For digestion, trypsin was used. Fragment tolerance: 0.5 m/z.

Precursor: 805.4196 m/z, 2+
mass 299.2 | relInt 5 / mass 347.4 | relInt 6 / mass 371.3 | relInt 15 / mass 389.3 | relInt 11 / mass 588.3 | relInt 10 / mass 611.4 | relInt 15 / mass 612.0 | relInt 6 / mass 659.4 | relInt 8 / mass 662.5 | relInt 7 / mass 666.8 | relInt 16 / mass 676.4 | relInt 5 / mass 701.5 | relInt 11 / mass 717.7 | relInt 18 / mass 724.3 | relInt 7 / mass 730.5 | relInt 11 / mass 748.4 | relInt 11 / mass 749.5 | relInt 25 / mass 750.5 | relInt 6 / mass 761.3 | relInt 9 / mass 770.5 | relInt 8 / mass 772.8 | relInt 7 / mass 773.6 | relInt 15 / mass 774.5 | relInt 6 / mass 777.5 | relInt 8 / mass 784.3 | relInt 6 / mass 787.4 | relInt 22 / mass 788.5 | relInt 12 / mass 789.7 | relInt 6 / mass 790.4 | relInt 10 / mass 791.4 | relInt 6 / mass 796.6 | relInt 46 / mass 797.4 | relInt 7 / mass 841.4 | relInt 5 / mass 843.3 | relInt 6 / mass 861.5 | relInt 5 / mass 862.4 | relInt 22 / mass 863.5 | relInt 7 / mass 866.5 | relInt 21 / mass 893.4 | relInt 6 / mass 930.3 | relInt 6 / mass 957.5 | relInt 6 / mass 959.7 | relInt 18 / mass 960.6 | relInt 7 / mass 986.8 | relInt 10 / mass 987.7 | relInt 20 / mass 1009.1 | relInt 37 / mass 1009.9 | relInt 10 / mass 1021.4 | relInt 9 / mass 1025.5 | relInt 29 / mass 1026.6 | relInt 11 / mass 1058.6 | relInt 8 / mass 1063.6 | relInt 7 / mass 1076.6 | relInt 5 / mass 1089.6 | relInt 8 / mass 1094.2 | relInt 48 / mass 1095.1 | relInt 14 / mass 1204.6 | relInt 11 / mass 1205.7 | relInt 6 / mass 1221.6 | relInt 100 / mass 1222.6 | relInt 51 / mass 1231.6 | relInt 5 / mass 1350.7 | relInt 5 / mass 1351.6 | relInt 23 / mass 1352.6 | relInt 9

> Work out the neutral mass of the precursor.
Result 1608.825 Da; calc: (m/z − 1.00728) × 2.

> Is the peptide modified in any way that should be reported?
None.

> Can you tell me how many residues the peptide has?
15 residues.

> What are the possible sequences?
#1 TGTEPVYLSDISSIK | 99%

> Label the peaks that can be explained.
662.5 → y6
749.5 → y7 +S
862.4 → y8 +L
1025.5 → y9 +Y
1221.6 → y11 +PV
611.4 → y11^2+
389.3 → b4
748.4 → b7 +PVY
861.5 → b8 +L
1063.6 → b10 +SD
1204.6 → y11-17
371.3 → b4-18
843.3 → b8-18
796.6 → prec-18^2+
750.5 → y7 isotope
863.5 → y8 isotope
1026.6 → y9 isotope
1205.7 → y11-17 isotope
1222.6 → y11 isotope